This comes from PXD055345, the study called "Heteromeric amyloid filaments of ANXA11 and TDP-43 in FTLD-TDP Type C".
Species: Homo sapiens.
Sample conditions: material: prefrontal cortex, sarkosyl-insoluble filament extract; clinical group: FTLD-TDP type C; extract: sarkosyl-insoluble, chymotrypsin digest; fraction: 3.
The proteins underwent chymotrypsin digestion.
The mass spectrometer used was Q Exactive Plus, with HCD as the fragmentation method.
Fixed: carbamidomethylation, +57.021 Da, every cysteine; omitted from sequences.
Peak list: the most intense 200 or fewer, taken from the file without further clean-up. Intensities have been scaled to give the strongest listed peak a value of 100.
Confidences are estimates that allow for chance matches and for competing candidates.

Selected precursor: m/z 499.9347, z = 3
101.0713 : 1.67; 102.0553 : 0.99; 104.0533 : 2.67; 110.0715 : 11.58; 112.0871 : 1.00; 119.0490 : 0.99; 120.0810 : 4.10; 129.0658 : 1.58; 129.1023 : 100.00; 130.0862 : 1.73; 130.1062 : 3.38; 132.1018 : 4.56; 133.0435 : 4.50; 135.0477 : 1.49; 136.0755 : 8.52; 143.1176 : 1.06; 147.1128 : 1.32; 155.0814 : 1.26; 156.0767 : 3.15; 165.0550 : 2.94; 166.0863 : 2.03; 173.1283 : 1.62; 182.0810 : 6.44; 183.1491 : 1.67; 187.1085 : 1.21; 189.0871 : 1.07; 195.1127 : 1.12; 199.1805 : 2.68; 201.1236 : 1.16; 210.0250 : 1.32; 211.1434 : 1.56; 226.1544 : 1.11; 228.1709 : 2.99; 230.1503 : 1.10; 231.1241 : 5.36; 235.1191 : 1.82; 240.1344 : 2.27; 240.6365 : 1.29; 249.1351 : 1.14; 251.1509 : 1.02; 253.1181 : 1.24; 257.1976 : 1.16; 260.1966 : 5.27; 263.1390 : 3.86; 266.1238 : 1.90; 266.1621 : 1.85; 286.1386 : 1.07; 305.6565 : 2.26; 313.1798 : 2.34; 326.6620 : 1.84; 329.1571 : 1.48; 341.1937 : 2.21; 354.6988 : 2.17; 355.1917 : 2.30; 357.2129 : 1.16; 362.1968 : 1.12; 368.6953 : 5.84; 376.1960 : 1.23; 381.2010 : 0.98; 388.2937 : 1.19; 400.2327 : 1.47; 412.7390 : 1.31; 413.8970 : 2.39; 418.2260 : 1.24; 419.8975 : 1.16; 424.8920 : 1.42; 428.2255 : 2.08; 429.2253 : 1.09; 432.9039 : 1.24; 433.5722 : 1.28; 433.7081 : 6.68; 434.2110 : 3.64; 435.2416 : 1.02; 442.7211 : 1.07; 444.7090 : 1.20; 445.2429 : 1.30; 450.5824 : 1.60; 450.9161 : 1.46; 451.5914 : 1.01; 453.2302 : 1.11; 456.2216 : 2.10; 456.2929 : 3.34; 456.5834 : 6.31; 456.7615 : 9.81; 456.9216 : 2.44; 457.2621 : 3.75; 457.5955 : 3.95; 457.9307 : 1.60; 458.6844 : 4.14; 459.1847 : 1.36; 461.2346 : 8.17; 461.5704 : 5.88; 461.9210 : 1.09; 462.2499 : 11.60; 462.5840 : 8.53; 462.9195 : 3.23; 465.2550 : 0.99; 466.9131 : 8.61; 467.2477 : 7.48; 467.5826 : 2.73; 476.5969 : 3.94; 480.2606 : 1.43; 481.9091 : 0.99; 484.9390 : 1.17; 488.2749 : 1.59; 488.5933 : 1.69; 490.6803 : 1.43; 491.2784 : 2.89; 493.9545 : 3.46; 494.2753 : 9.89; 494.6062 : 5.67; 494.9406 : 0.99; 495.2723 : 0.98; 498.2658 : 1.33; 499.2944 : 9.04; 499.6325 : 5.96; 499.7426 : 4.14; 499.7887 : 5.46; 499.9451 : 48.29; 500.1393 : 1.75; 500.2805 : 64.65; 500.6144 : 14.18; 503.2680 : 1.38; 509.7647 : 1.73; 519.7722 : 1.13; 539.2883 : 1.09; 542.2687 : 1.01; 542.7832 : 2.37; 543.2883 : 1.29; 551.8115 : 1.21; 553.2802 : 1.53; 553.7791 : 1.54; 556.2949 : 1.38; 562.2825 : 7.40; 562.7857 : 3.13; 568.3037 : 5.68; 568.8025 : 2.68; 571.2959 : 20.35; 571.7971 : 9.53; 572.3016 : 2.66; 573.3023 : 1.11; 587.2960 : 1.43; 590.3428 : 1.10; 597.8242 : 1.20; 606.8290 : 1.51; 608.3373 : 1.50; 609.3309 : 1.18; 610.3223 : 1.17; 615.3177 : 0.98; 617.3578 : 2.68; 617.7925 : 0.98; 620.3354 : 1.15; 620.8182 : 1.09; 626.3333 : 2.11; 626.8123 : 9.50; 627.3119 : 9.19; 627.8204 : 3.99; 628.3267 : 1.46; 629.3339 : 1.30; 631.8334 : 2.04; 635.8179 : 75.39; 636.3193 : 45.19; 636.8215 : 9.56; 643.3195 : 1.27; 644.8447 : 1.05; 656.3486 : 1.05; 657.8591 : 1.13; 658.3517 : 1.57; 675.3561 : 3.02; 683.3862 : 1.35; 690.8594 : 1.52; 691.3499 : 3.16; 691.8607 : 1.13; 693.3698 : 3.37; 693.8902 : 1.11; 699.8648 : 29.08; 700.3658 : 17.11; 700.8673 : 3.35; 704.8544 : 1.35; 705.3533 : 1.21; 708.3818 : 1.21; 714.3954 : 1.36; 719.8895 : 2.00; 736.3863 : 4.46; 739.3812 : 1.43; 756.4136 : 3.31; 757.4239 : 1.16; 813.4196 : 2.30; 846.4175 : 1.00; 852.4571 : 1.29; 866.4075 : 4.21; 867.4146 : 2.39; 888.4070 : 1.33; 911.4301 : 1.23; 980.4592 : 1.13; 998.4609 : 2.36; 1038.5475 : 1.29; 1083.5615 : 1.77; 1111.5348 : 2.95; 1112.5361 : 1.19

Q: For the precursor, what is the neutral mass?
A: Neutral mass = 3 × (m/z − 1.00728) = 1496.782 Da.

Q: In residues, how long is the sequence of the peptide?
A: Peptide length = 13 residues.

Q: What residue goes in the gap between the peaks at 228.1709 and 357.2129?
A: Spacing 129.0420 -> glutamate (E), residue mass 129.0426.

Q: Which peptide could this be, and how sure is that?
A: VKEGGDRPRHISF
Probability correct: 99%

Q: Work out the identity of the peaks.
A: y1 (166.0863); y2 (253.1181); y6 (756.4136); y7++ (456.7615); y9++ (542.7832); y10++ (571.2959); y10+++ (381.2010); y11++ (635.8179); y12++ (699.8648); y12+++ (466.9131); b2 (228.1709); b3 (357.2129); y6-NH3 (739.3812); y11-H2O++ (626.8123); y12-H2O++ (690.8594); y12-NH3++ (691.3499); b2-NH3 (211.1434); b12-H2O++ (657.8591); b12-NH3++ (658.3517); int(GDR) (329.1571); immonium E (102.0553); immonium H (110.0715); immonium R-NH3 (112.0871); immonium F (120.0810); y7++ isotope (457.2621); y12+++ isotope (467.2477); y12+++ 2nd isotope (467.5826); y9++ isotope (543.2883); y10++ isotope (571.7971); y10++ 2nd isotope (572.3016); y11-H2O++ isotope (627.3119); y11++ isotope (636.3193); y11++ 2nd isotope (636.8215); y12++ isotope (700.3658); y12++ 2nd isotope (700.8673); y6 isotope (757.4239)